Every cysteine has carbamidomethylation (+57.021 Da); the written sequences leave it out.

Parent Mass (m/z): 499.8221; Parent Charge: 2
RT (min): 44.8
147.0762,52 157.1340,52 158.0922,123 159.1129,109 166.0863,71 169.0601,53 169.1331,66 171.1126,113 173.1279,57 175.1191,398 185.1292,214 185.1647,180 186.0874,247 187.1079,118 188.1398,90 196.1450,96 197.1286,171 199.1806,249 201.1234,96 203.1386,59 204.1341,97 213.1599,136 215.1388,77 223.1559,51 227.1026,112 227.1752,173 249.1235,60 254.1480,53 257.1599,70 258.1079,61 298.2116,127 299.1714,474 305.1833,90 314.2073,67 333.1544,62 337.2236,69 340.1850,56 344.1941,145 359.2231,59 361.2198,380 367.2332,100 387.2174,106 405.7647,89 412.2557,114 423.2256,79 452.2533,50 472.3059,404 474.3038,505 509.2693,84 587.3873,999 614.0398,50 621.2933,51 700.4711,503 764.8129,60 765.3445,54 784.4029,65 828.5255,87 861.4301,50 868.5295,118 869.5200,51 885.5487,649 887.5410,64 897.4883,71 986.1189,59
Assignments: 158.0922 is y1-NH3+ | 159.1129 is SV-CO internal | 171.1126 is b2+ | 173.1279 is IS-CO internal | 175.1191 is y1+ | 186.0874 is GQ internal | 187.1079 is SV internal | 199.1806 is IL-CO internal | 201.1234 is IS internal | 227.1752 is IL internal | 257.1599 is y2-NH3+ | 299.1714 is b3+ | 314.2073 is LIS internal | 344.1941 is y3-NH3+ | 361.2198 is y3+ | 405.7647 is y7-H2O++ | 412.2557 is b4+ | 474.3038 is y4+ | 587.3873 is y5+ | 700.4711 is y6+ | 828.5255 is y7+ | 868.5295 is y8-NH3+ | 885.5487 is y8+
Top candidate: IGQILISVR
Probability: 99%
Lower-ranked matches: none found
Chemical formula: C45H83N13O12
Precursor error: +1.2 ppm
Matched intensity: 62%
From protein: Uncharacterized protein (MMYC01_205611, A0A175W0T9)
Protein positions: 131-139
Measured neutral mass: 997.630 Da

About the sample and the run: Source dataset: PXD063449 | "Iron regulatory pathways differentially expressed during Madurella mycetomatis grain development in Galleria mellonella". Species of origin: Madurella mycetomatis. Recorded for this sample: strain: MM55; material: mycelia; treatment: iron limitation; time: 7 days; medium: iron-deplete yeast nitrogen base with glucose and glutamine, pH 6.5; extract: SDS lysate, FASP tryptic digest. Cleaved with trypsin. Fragment spectra were generated by HCD and measured on Q Exactive.